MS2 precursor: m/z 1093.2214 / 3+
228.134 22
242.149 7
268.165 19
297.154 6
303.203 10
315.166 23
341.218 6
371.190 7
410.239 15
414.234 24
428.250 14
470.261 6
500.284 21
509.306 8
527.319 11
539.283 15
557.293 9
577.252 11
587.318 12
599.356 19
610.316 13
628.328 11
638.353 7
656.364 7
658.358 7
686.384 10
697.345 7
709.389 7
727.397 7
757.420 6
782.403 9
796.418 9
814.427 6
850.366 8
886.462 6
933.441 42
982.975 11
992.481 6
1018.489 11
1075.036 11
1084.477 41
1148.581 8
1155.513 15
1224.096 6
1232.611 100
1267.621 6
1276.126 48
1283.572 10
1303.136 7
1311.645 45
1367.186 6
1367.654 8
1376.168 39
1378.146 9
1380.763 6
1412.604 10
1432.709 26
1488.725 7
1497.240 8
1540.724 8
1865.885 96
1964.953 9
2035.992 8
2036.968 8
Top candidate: VSVQLEASPAFLAVPVEKEQAPHC[+57.0215]IC[+57.0215]ANGR (0.99)
Modifications: carbamidomethylation on C24 and carbamidomethylation on C26
Formula: C142H229N41O44S2
Intensity explained: 82%
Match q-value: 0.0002
Source protein: Alpha-2-macroglobulin (A2M, P01023)
Protein positions: 824-853
Neutral mass: 3276.642 Da
Stretches of unproven order: V1-Q4, P9-A10, P15-E17, P22-H23, C24-I25, C26-R30
Matched peaks:
228.134 22 internal VQ
242.149 7 internal QL
268.165 19 b3-H2O
297.154 6 internal QAP
303.203 10 none
315.166 23 internal SVQ
341.218 6 internal VQL
371.190 7 internal QLE
410.239 15 none
414.234 24 b4
428.250 14 internal SVQL
470.261 6 internal VQLE
500.284 21 internal PAFLA
509.306 8 b5-H2O
527.319 11 b5
539.283 15 none
557.293 9 none
577.252 11 y5
587.318 12 none
599.356 19 internal PAFLAV
610.316 13 none
628.328 11 none
638.353 7 b6-H2O
656.364 7 b6
658.358 7 none
686.384 10 none
697.345 7 none
709.389 7 b7-H2O
727.397 7 b7
757.420 6 none
782.403 9 none
796.418 9 b8-H2O
814.427 6 b8
850.366 8 y7
886.462 6 none
933.441 42 y16++
982.975 11 y17++
992.481 6 none
1018.489 11 y18++
1075.036 11 y19++
1084.477 41 y9
1148.581 8 y20++
1155.513 15 y10
1224.096 6 y22-NH3++
1232.611 100 y22++
1267.621 6 y23-NH3++
1276.126 48 y23++
1283.572 10 y11
1303.136 7 y24-NH3++
1311.645 45 y24++
1367.186 6 none
1367.654 8 y25-NH3++
1376.168 39 y25++
1378.146 9 none
1380.763 6 none
1412.604 10 y12
1432.709 26 y26++
1488.725 7 none
1497.240 8 none
1540.724 8 y13
1865.885 96 y16
1964.953 9 y17
2035.992 8 y18
2036.968 8 none

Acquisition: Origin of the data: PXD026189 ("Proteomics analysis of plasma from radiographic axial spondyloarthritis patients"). Origin (species): Homo sapiens. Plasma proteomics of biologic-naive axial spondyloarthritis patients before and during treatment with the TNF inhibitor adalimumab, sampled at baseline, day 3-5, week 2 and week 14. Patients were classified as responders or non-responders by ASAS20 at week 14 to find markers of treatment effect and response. The sample: material: depleted plasma; time: baseline; treatment: none (pre-treatment); clinical group: axial spondyloarthritis, non-responder. Digest: trypsin. Instrument: Q Exactive HF.